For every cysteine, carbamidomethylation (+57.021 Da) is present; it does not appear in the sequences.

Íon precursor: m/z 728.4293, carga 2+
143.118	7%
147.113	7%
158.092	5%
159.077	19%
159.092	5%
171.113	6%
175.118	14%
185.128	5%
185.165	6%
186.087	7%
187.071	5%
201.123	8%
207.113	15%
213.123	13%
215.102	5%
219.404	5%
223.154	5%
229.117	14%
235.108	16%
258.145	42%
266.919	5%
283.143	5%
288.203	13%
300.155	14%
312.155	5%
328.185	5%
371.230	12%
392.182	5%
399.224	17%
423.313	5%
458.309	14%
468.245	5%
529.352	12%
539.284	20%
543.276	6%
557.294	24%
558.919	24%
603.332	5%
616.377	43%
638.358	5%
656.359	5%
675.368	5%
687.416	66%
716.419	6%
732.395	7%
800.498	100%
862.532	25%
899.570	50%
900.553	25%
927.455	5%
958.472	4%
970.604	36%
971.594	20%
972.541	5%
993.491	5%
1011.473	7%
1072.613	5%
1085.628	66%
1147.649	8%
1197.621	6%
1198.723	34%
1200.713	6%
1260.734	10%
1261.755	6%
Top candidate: SAVLDAVIASAGLLR
ID confidence: near certain, 99%
Elemental formula: C64H114N18O20
Theoretical neutral mass: 1454.8457 Da
Backbone bonds with an ion: 12 of 14
Taxon: Homo sapiens
Precursor neutral mass: 1454.844 Da
Order taken from the database: S1-A2, G12-L13
Fragment assignments: 143.118 (int AV-CO) | 158.092 (y1-NH3) | 159.077 (b2) | 171.113 (int AV) | 175.118 (y1) | 185.128 (int IA) | 187.071 (int DA) | 201.123 (int LD-CO) | 229.117 (int LD) | 258.145 (b3) | 288.203 (y2) | 300.155 (int LDA) | 328.185 (int VLD) | 371.230 (b4) | 399.224 (int AVLD) | 458.309 (y4) | 468.245 (b5-H2O) | 529.352 (y5) | 539.284 (b6-H2O) | 557.294 (b6) | 616.377 (y6) | 638.358 (b7-H2O) | 656.359 (b7) | 687.416 (y7) | 800.498 (y8) | 899.570 (y9) | 970.604 (y10) | 1085.628 (y11) | 1198.723 (y12)

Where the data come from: Taxon: Homo sapiens. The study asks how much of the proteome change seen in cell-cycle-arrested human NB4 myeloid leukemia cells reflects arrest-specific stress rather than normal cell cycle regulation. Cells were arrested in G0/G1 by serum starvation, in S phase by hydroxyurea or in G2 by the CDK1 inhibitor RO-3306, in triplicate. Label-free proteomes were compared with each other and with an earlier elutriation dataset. Experimental condition: strain: NB4; material: cells; medium: RPMI-1640; method: label-free nanoLC-MS/MS, Q Exactive, Top10 HCD. MS2 fragmentation method: HCD.